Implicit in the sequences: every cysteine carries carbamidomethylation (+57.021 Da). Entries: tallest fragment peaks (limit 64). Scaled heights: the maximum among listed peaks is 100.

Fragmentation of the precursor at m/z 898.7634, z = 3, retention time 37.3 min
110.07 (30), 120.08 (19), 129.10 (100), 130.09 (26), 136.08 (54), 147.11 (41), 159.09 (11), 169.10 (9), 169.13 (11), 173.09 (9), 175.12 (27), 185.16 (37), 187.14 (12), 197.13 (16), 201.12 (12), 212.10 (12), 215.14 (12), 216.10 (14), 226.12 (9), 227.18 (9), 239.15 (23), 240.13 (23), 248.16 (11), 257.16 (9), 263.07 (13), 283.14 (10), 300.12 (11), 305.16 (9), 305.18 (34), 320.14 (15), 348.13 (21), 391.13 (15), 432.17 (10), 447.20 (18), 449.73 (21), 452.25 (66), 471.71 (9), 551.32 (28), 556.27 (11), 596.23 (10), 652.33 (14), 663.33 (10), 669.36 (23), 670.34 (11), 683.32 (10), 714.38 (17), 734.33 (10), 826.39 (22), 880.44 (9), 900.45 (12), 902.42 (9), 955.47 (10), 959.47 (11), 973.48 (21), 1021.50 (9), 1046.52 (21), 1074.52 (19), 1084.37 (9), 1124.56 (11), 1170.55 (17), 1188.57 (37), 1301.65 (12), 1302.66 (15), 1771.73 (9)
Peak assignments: {"y(1) +K": 147.11, "y(2) +T": 248.16, "y(3) +G": 305.18, "y(4) +F": 452.25, "y(5) +V": 551.32, "y(6) +Y": 714.38, "y(8) +GW(ox)": 973.48, "y(9) +T": 1074.52, "y(10) +N": 1188.57, "y(11) +L": 1301.65, "b(2) +QK": 257.16, "y(1)-H2O": 129.10, "y(1)-NH3": 130.09, "y(7)-H2O^2+": 449.73, "y(8)-H2O": 955.47, "y(10)-H2O": 1170.55, "b(2)-H2O": 239.15, "b(2)-NH3": 240.13, "b(2)-H2O^2+": 120.08, "b(5)-H2O": 556.27, "b(6)-H2O": 669.36, "b(6)-NH3": 670.34, "TI-CO internal": 187.14, "TI-H2O internal": 197.13, "IS internal": 201.12, "TI internal": 215.14, "NT internal": 216.10, "DM(ox) internal": 263.07, "QDM(ox) internal": 391.13, "STQD internal": 432.17, "Imm-Y": 136.08, "Imm-W": 159.09, "y(11) isotope": 1302.66}
Peptide matches: {"QKSETISTQDM(ox)QLNTGW(ox)YVFGTK": "fair"}
Neutral mass: 2693.268 Da

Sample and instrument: The specimen is from Prevotella intermedia ATCC 25611 = DSM 20706. Recorded for this sample: strain: ATCC 25611; medium: brain-heart infusion and tryptic soy broth with hemin, vitamin K and cysteine; time: 24 h growth. Digestion enzyme: trypsin. Instrument for these spectra: Orbitrap Fusion Lumos.